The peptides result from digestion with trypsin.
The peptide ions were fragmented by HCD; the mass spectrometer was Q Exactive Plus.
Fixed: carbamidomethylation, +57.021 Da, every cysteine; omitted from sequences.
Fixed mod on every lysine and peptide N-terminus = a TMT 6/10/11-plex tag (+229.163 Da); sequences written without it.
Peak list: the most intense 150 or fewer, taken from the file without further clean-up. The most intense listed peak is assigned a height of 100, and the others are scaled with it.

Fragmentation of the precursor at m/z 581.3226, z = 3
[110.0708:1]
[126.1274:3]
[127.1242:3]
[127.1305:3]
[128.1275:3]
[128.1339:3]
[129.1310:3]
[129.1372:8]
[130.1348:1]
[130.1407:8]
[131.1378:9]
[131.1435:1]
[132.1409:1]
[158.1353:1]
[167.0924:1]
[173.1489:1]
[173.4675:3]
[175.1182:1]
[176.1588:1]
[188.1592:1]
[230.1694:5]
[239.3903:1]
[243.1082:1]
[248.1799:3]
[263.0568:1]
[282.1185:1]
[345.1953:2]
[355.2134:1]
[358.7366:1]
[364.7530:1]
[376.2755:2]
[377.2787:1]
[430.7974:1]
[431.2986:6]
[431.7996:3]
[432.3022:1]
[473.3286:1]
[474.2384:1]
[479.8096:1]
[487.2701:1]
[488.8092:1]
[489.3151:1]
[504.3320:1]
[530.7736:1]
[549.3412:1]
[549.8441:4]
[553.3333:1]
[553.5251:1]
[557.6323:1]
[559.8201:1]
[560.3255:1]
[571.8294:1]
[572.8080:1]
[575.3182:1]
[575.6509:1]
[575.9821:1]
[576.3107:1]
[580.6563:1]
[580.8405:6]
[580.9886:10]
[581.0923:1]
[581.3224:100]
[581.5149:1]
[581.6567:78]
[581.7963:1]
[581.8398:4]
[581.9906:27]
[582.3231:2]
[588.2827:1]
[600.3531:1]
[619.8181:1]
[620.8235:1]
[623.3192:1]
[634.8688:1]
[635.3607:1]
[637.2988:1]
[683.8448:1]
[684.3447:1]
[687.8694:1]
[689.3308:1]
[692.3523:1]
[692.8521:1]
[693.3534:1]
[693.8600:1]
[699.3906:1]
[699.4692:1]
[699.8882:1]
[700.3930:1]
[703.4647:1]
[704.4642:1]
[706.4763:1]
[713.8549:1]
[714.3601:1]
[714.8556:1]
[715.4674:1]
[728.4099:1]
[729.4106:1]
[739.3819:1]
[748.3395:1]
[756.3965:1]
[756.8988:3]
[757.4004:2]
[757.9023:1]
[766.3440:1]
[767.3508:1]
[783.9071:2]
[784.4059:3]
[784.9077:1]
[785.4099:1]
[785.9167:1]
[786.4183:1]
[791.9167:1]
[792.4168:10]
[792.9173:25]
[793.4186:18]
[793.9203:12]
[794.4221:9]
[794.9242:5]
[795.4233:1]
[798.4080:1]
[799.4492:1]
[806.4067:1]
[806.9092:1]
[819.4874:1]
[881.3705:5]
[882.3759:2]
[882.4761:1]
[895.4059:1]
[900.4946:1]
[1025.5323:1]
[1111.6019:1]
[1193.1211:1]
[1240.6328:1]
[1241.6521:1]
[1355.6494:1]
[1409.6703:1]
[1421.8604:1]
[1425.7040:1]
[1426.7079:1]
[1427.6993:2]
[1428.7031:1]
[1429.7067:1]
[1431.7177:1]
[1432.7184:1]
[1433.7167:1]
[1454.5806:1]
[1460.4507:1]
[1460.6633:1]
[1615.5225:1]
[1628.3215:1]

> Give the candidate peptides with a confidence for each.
{"DEYEDKQK": "confident"}

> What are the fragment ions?
376.2755 = y1; 504.3320 = y2; 431.2986 = y3++; 488.8092 = y4++; 553.3333 = y5++; 634.8688 = y6++; 699.3906 = y7++; 345.1953 = b1; 474.2384 = b2; 637.2988 = b3; 766.3440 = b4; 881.3705 = b5; 619.8181 = b6++; 683.8448 = b7++; 479.8096 = y4-H2O++; 748.3395 = b4-H2O; 575.3182 = precursor-H2O+++; 575.6509 = precursor-NH3+++; 581.3224 = precursor+++; 230.1694 = whole tag; 126.1274 = tag reporter; 127.1242 = tag reporter; 127.1305 = tag reporter; 128.1275 = tag reporter; 128.1339 = tag reporter; 129.1310 = tag reporter; 129.1372 = tag reporter; 130.1348 = tag reporter; 130.1407 = tag reporter; 131.1378 = tag reporter; 131.1435 = tag reporter; 132.1409 = tag reporter M+1; 377.2787 = y1 M+1; 431.7996 = y3++ M+1; 432.3022 = y3++ M+2; 489.3151 = y4++ M+1; 575.9821 = precursor-NH3+++ M+1; 581.6567 = precursor+++ M+1; 581.9906 = precursor+++ M+2; 582.3231 = precursor+++ M+3; 684.3447 = b7++ M+1; 699.8882 = y7++ M+1; 700.3930 = y7++ M+2; 767.3508 = b4 M+1; 882.3759 = b5 M+1

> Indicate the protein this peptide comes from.
Heat shock protein 70-like protein (CTHT_0007430, G0RYP6, Chaetomium thermophilum), residues 589 to 596.